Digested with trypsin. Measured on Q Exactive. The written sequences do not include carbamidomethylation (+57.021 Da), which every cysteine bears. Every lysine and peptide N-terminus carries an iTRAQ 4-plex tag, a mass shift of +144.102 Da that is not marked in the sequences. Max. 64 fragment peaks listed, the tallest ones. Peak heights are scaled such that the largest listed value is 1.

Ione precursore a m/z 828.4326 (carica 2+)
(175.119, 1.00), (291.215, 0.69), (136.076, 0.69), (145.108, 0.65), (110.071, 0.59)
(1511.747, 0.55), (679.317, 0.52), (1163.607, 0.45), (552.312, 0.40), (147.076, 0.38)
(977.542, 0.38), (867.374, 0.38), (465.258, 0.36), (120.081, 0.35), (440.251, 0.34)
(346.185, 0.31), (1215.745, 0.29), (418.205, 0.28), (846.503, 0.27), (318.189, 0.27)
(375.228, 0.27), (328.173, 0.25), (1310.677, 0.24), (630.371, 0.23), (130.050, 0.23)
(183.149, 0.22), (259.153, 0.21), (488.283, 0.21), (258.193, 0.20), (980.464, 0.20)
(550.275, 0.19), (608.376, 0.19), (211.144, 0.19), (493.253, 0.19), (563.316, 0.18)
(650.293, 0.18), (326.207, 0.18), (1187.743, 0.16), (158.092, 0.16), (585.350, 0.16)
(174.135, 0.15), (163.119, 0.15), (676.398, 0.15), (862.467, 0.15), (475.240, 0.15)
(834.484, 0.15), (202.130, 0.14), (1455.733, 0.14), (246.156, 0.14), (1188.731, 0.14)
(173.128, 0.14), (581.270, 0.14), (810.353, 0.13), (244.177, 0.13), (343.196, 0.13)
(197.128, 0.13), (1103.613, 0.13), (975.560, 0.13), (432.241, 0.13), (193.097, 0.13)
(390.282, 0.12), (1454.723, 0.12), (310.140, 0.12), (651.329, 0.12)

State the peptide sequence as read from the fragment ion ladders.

In neutral form, the 2+ precursor at m/z 828.4326 has a mass of 1654.851 Da.

y ladder from the C-terminus, baseline water + proton = 19.018:
y1 175.119: +156.101 = R
y? 563.316: +388.197 = a gap (residues unknown)
y? 676.398: +113.082 = L/I
y? 846.503: +170.105 = a gap consistent with A + V, or G + L/I
y? 977.542: +131.039 = M
y? 1163.607: +186.065 = a gap consistent with W, or A + D, or E + G
y? 1310.677: +147.070 = F
y? 1454.723: +144.046 = a gap consistent with G + S
Last y ion to MH+: 201.13 = G with the terminal +144.10

The b series is read from the N-terminus and starts from a proton (1.007):
b1 202.130: +201.123 = G with the terminal +144.10
b2 259.153: +57.023 = G
b3 346.185: +87.032 = S
b4 493.253: +147.068 = F
b5 550.275: +57.022 = G
b6 679.317: +129.042 = E
b7 810.353: +131.036 = M
b8 867.374: +57.021 = G
b9 980.464: +113.090 = L/I

Result: GGSFGEMGLL<gap 388.197>R, incomplete where a mass is shown. L stands for leucine or isoleucine, which have the same mass.

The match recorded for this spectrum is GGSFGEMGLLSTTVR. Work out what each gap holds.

The gap of 388.197 is STTV, calculated 388.196.
Calculated mass 1654.847 Da; observed 1654.851 Da.

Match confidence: firm
Fragment ions:
* 120.081 = immonium F
* 145.108 = cleaved tag
* 158.092 = y(1)-NH3+
* 174.135 = a(1)+
* 175.119 = y(1)+
* 202.130 = b(1)+
* 259.153 = b(2)+
* 318.189 = a(3)+
* 328.173 = b(3)-H2O+
* 346.185 = b(3)+
* 465.258 = a(4)+
* 475.240 = b(4)-H2O+
* 493.253 = b(4)+
* 550.275 = b(5)+
* 563.316 = y(5)+
* 676.398 = y(6)+
* 679.317 = b(6)+
* 810.353 = b(7)+
* 846.503 = y(8)+
* 867.374 = b(8)+
* 977.542 = y(9)+
* 980.464 = b(9)+
* 1163.607 = y(11)+
* 1310.677 = y(12)+
* 1454.723 = y(14)+
* 1455.733 = y(14)+ isotope